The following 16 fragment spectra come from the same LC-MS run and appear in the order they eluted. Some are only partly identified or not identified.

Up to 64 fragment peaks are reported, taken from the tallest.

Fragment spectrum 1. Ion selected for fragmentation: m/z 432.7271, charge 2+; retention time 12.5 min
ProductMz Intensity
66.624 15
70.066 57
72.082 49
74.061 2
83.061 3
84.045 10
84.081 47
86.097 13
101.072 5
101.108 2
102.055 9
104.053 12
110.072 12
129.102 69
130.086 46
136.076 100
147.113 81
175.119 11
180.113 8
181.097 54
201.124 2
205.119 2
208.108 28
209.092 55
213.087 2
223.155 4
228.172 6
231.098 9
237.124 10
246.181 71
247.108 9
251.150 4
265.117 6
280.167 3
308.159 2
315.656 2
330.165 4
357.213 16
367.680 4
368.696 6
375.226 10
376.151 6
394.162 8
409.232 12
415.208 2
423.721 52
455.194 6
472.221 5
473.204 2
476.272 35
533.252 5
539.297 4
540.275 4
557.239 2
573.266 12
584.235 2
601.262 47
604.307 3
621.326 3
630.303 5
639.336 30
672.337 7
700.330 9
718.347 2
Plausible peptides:
1. QPYTEVK [90%]
Elemental formula: C39H61N9O13
Labelled peaks: 70.066 (Imm-P) | 72.082 (Imm-V) | 74.061 (Imm-T) | 84.045 (Imm-E-H2O) | 84.081 (Imm-K-NH3) | 101.072 (a1) | 101.108 (Imm-K) | 102.055 (Imm-E) | 129.102 (y1-H2O) | 130.086 (y1-NH3) | 136.076 (Imm-Y) | 147.113 (y1) | 208.108 (b2-H2O) | 209.092 (b2-NH3) | 213.087 (internal TE-H2O) | 228.172 (y2-H2O) | 231.098 (internal TE) | 237.124 (internal YT-CO) | 246.181 (y2) | 247.108 (internal YT-H2O) | 265.117 (internal YT) | 330.165 (internal TEV) | 357.213 (y3-H2O) | 368.696 (y6++) | 375.226 (y3) | 376.151 (internal YTE-H2O) | 394.162 (internal YTE) | 423.721 (p-H2O++) | 472.221 (b4-H2O) | 473.204 (b4-NH3) | 476.272 (y4) | 601.262 (b5-H2O) | 621.326 (y5-H2O) | 639.336 (y5) | 700.330 (b6-H2O) | 718.347 (b6)

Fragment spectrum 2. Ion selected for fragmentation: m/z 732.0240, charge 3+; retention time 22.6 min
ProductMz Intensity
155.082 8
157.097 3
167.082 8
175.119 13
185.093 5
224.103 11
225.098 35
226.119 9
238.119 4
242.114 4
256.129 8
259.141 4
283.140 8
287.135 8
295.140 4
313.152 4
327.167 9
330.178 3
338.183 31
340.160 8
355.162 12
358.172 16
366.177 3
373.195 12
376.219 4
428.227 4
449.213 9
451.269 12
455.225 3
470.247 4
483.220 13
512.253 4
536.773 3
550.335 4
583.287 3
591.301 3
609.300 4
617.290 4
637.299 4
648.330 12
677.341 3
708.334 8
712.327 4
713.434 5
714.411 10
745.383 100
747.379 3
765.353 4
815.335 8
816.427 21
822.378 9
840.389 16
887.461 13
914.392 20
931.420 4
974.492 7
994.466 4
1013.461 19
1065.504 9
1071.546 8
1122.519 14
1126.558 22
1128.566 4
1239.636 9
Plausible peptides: no confident match

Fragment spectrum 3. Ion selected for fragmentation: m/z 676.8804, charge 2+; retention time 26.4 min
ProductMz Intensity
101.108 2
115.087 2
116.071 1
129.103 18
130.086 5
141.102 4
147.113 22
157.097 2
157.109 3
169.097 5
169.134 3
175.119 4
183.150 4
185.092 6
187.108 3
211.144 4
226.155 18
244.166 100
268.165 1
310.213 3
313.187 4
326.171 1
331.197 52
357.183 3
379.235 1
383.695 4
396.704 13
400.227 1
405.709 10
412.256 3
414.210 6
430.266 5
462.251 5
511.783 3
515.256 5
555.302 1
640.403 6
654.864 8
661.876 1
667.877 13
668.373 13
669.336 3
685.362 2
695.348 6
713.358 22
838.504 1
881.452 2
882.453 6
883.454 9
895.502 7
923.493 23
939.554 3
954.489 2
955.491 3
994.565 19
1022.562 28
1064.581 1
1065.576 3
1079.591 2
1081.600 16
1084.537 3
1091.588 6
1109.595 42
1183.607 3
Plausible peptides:
1. RGAETPTPLVSPK [90%]
Elemental formula: C59H101N17O19
Labelled peaks: 101.108 (Imm-K) | 129.103 (y1-H2O) | 130.086 (y1-NH3) | 147.113 (y1) | 157.097 (internal SP-CO) | 169.097 (internal VS-H2O) | 183.150 (internal PL-CO) | 185.092 (internal SP) | 187.108 (internal VS) | 211.144 (internal PL) | 226.155 (y2-H2O) | 244.166 (y2) | 310.213 (internal PLV) | 313.187 (y3-H2O) | 331.197 (y3) | 357.183 (b7++) | 396.704 (b8-H2O++) | 405.709 (b8++) | 412.256 (y4-H2O) | 414.210 (b4) | 430.266 (y4) | 462.251 (b9++) | 511.783 (b10++) | 515.256 (b5) | 555.302 (b11++) | 640.403 (y6) | 667.877 (p-H2O++) | 668.373 (p-NH3++) | 685.362 (a7) | 695.348 (b7-H2O) | 713.358 (b7) | 838.504 (y8) | 895.502 (a9) | 923.493 (b9) | 939.554 (y9) | 994.565 (a10) | 1022.562 (b10) | 1081.600 (a11) | 1091.588 (b11-H2O) | 1109.595 (b11)

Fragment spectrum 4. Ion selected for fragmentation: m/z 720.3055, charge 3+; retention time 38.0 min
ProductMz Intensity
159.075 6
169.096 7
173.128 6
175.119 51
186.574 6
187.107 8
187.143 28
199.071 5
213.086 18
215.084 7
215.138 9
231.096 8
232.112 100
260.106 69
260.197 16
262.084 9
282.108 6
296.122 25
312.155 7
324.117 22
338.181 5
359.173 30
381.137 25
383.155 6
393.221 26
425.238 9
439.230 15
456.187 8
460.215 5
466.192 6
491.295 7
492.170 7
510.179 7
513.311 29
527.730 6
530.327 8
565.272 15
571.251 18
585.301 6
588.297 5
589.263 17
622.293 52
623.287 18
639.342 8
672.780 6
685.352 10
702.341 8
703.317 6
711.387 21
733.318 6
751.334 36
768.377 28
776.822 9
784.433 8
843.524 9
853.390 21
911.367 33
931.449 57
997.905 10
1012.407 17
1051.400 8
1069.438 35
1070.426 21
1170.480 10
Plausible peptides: no confident match

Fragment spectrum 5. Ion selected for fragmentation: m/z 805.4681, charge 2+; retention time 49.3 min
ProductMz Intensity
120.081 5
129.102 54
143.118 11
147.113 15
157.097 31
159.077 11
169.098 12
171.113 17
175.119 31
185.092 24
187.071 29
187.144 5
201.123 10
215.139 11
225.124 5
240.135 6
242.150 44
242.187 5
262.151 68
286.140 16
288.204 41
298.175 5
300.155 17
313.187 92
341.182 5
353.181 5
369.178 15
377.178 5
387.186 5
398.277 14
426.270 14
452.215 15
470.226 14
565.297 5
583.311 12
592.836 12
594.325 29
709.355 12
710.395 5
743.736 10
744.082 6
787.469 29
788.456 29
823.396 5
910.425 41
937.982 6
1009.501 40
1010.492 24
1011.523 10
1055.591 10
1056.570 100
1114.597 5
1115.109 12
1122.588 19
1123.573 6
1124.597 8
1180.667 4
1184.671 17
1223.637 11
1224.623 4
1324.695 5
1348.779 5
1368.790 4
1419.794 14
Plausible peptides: unassigned

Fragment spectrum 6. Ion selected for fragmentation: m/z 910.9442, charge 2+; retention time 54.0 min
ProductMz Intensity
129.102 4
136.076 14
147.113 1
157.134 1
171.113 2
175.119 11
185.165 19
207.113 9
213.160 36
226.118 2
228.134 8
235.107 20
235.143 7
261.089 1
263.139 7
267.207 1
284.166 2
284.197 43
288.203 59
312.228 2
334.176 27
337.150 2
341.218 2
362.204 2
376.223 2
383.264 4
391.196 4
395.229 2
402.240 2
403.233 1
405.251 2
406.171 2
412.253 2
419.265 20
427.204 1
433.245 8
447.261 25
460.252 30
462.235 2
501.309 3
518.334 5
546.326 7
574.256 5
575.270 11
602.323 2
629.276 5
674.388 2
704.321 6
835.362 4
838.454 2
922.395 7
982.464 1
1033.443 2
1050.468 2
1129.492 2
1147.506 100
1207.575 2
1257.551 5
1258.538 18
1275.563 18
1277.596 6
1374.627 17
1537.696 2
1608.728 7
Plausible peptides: no confident match

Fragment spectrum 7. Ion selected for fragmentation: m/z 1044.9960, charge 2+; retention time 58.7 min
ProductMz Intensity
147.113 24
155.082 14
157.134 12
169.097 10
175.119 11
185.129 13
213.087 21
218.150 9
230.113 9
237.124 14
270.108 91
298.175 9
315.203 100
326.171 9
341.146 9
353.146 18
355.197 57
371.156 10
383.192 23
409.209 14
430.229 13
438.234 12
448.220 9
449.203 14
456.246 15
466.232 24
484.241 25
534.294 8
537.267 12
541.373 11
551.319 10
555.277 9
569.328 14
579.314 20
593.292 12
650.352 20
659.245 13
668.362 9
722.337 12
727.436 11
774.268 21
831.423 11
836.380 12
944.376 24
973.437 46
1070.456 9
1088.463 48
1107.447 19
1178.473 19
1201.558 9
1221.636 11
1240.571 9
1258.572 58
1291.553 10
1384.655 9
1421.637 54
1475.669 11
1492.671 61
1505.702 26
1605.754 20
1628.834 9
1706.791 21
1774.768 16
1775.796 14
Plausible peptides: no peptide assigned

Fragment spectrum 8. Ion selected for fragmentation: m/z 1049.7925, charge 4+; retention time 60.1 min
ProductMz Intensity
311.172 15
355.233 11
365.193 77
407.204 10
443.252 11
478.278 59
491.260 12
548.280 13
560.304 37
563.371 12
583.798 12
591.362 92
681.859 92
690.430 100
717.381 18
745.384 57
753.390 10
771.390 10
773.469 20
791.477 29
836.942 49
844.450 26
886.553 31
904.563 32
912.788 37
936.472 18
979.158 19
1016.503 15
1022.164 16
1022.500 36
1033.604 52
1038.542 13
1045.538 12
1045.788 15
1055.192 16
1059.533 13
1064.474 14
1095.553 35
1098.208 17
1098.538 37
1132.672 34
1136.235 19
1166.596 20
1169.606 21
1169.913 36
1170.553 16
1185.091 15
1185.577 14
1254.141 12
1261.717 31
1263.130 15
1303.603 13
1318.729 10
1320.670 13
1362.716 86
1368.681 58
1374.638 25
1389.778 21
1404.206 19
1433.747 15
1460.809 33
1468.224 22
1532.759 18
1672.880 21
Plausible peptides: unknown

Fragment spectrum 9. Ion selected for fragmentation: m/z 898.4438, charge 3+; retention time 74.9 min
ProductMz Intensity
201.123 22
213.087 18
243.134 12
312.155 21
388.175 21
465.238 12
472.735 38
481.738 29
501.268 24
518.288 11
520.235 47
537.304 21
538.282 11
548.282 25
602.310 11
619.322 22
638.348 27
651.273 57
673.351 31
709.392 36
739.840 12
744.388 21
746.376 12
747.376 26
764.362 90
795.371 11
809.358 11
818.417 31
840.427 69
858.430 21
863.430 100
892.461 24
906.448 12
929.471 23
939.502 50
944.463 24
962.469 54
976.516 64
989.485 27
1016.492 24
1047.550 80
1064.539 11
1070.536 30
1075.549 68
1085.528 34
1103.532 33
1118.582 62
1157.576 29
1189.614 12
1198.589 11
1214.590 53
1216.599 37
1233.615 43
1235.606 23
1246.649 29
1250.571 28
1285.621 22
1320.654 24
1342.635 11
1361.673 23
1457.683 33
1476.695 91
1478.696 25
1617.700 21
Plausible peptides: no reliable match

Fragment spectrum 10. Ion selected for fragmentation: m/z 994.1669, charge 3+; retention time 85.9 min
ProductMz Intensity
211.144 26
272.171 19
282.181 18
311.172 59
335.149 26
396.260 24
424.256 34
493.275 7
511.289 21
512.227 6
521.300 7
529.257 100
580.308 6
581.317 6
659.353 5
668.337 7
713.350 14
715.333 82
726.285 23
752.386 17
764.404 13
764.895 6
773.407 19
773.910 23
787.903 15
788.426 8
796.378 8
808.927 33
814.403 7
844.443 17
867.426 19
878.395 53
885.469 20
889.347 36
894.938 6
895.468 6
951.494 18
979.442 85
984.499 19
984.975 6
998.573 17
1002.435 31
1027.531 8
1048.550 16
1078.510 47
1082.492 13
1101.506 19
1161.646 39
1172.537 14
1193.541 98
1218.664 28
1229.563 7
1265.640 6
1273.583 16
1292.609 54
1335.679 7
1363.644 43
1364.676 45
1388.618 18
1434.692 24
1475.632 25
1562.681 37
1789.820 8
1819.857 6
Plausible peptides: unassigned

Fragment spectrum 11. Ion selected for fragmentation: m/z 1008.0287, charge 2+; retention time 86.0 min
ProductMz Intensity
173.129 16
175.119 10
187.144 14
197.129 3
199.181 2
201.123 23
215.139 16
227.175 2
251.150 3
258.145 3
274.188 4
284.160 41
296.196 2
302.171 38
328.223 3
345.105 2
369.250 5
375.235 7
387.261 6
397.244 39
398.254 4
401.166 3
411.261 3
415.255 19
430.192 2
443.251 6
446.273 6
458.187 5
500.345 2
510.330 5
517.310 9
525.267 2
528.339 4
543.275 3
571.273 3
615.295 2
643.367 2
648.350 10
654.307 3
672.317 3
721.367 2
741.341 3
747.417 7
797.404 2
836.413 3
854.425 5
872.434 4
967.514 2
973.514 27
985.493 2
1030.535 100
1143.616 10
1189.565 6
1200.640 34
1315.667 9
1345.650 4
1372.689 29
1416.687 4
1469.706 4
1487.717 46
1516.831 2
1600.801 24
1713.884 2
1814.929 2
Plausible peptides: unidentified
Some peaks fit a peptide that may have been co-isolated: ITDSLAAGVGFYTPFGASSR, 2+, precursor 1009.00. Ions: 175.119 (y1) | 215.139 (b2) | 721.367 (y7) | 1189.565 (y11) | 1345.650 (y13) | 1416.687 (y14) | 1600.801 (y16)

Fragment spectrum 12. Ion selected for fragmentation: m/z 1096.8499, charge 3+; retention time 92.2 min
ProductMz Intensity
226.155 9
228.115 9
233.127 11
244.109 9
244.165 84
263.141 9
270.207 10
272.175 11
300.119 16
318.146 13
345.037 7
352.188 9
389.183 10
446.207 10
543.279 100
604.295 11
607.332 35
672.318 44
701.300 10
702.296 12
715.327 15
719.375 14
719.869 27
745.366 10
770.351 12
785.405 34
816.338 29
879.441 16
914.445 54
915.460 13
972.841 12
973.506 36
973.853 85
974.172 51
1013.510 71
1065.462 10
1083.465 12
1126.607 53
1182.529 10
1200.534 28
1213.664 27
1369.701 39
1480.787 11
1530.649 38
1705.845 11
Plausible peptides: no reliable match

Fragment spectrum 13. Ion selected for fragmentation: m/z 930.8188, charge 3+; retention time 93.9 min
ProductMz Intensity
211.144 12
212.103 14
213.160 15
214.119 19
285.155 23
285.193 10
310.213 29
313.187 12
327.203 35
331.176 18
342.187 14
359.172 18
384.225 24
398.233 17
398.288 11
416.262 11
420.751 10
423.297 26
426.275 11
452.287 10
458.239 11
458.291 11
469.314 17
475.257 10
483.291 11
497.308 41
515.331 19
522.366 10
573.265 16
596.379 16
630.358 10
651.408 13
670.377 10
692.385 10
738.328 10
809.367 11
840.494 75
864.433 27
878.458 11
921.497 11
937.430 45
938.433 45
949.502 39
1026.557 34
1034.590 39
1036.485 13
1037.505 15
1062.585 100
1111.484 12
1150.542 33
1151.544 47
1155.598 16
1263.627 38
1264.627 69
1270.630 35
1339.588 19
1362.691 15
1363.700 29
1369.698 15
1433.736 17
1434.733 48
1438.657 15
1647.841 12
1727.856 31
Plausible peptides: unidentified
Some peaks fit a peptide that may have been co-isolated: LVGGVAVINVGAATETEMK, 2+, precursor 930.00. Ions: 213.160 (b2) | 327.203 (b4) | 497.308 (b6) | 596.379 (b7) | 809.367 (y7) | 937.430 (y9) | 1150.542 (y11) | 1263.627 (y12) | 1362.691 (y13) | 1433.736 (y14)

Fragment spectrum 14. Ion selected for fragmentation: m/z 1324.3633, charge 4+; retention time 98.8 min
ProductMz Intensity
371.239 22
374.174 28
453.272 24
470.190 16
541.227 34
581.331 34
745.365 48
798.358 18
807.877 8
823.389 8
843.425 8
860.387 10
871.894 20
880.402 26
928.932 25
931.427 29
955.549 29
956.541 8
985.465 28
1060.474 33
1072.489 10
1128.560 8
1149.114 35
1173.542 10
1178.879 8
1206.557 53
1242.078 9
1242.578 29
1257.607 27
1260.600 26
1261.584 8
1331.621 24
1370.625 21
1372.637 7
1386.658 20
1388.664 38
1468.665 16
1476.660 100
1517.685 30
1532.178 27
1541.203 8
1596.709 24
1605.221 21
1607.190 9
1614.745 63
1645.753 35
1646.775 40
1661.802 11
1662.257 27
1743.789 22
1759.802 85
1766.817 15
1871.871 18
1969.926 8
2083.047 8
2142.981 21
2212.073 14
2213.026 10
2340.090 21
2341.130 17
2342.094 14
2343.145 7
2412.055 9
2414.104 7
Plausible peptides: no reliable match

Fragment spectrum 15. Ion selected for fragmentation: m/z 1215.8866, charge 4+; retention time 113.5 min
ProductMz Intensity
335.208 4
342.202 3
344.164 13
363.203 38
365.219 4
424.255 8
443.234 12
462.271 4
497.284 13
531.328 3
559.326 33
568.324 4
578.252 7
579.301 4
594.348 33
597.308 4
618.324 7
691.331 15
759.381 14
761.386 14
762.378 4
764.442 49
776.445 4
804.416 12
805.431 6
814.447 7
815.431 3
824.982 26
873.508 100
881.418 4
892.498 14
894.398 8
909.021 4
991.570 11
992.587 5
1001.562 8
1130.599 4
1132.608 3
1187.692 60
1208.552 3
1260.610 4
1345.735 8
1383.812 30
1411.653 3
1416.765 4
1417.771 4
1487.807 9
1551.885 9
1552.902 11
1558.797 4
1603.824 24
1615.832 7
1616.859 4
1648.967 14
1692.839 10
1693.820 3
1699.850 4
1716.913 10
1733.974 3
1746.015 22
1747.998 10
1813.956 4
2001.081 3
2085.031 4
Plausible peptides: unknown

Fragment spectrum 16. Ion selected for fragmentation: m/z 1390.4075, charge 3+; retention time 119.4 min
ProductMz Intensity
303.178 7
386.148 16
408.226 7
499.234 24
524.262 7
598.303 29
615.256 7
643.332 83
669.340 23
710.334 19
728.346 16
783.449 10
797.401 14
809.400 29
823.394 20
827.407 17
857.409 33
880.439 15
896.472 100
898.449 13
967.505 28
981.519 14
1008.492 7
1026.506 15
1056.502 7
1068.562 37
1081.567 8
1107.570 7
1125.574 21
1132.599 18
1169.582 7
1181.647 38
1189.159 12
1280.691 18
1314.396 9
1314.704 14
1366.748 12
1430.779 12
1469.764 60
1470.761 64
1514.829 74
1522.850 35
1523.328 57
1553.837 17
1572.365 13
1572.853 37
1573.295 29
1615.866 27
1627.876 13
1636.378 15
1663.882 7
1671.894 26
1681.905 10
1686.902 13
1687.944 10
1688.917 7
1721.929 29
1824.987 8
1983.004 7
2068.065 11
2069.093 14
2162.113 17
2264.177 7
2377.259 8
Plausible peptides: unidentified

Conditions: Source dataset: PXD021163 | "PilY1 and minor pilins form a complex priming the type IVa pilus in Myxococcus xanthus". Sampled organism(s): Myxococcus xanthus DK 1622. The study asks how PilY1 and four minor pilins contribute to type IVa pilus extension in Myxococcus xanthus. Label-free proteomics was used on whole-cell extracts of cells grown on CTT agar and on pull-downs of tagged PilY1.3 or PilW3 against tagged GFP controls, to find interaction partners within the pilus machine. Experimental condition: strain: DK1622 derivative. The enzyme used for digestion was trypsin. Source instrument: Q Exactive.